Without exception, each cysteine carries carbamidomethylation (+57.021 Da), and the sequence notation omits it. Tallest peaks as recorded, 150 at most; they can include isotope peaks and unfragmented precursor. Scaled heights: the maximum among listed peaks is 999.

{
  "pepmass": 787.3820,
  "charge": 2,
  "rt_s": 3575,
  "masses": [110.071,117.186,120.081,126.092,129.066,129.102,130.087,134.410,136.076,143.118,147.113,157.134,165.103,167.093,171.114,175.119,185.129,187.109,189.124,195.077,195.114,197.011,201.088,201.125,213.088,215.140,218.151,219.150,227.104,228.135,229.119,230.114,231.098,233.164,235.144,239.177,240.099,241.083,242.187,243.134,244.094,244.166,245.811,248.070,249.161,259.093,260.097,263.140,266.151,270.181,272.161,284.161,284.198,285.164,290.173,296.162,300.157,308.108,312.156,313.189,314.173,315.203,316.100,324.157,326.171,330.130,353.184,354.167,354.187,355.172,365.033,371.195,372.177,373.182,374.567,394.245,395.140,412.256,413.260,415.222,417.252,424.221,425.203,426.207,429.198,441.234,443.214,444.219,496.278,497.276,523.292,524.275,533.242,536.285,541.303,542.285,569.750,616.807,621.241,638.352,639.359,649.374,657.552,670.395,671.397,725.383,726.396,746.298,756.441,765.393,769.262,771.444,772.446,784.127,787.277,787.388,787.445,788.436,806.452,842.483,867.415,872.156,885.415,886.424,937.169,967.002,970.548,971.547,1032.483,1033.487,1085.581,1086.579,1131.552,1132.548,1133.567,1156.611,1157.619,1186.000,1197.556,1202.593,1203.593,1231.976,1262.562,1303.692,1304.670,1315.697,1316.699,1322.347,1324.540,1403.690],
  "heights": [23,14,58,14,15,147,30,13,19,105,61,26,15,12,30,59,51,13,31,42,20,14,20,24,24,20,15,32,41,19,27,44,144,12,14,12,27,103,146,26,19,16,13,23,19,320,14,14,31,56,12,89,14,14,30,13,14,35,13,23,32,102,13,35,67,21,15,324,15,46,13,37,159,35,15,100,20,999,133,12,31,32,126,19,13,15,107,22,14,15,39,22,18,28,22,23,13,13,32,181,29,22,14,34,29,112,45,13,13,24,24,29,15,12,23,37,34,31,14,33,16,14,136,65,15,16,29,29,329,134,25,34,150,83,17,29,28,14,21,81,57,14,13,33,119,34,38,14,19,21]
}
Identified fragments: {"120.081": "imm F", "129.102": "y(1)-H2O", "130.087": "y(1)-NH3", "143.118": "internal-AV-CO", "147.113": "y(1)", "157.134": "internal-LA-CO", "171.114": "internal-AV", "185.129": "internal-LA", "195.114": "internal-PP", "201.125": "y(2)-NH3", "215.140": "internal-EL-CO", "218.151": "y(2)", "227.104": "internal-PE", "231.098": "a(2)", "241.083": "b(2)-H2O", "243.134": "internal-EL", "248.070": "internal-CS", "259.093": "b(2)", "260.097": "b(2) 13C", "266.151": "internal-PPA", "284.198": "internal-LAV", "296.162": "internal-ELA-H2O", "308.108": "internal-FC", "314.173": "internal-ELA", "315.203": "y(3)", "324.157": "internal-PEP", "354.167": "b(3)-H2O", "354.187": "y(7)-H2O 2+", "355.172": "b(3)-H2O 13C", "372.177": "b(3)", "373.182": "b(3) 13C", "394.245": "y(4)-H2O", "395.140": "internal-FCS", "412.256": "y(4)", "413.260": "y(4) 13C", "415.222": "a(4)", "425.203": "b(4)-H2O", "426.207": "b(4)-H2O 13C", "443.214": "b(4)", "444.219": "b(4) 13C", "523.292": "y(5)-H2O", "524.275": "b(5)-H2O", "541.303": "y(5)", "542.285": "b(5)", "638.352": "y(6)", "639.359": "y(6) 13C", "725.383": "y(7)", "787.388": "prec 2+", "885.415": "y(8)", "886.424": "y(8) 13C", "1032.483": "y(9)", "1033.487": "y(9) 13C", "1131.552": "y(10)", "1132.548": "y(10) 13C", "1202.593": "y(11)", "1203.593": "y(11) 13C"}
Proposed peptides:
* Q(deam)ELAVFCSPEPPAK: near certain, 99%
Monoisotopic mass: 1572.7494 Da
Error: +0.0 ppm
Backbone bonds with an ion: 12 of 13
Source protein: Talin-1 (TLN1, Q9Y490)
Protein positions: 2155-2168
Protein's organism: Homo sapiens
Precursor neutral mass: 1572.749 Da

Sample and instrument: Organism of origin: Homo sapiens. Experimental condition: clinical group: histologically normal; time: adult; material: platelets; extract: SDS-PAGE gel protein fractionation; method: gel fractionation, LTQ Orbitrap Elite; fraction: 01. Cleaved with trypsin. Frag. method: HCD.